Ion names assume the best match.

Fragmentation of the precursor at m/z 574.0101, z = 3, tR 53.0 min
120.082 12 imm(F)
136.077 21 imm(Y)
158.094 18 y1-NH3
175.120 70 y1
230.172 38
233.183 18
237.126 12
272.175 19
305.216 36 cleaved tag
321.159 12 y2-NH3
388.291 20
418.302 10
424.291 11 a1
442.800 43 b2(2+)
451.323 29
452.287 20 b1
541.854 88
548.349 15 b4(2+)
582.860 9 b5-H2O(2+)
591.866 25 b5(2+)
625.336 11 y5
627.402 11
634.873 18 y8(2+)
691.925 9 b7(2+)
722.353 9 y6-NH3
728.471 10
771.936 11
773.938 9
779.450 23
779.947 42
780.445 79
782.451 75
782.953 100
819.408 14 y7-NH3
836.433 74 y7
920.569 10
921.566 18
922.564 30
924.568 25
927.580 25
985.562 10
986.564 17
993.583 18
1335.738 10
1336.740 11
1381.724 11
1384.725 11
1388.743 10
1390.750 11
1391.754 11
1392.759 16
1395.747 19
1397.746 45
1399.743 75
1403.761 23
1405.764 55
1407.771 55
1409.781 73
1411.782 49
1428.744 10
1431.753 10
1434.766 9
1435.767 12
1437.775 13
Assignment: (tmtpro)-FK(tmtpro)PNSVTYR 0.99
PTMs: a TMTpro tag on the N-terminus and a TMTpro tag on K2
Chemical formula: C67[13C]14H128N16[15N]4O20
Mass error: +7.0 ppm
Share of listed intensity explained: 25%
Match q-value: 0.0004
Order taken from the database: P3-N4, V6-T7

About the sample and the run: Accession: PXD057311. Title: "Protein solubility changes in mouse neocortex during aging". organism=Mus musculus. Recorded for this sample: run type: fraction series; material: neocortex; fraction: basic pH fraction 30. Protease: trypsin. MS instrument: Orbitrap Exploris 480 | fragmentation: HCD.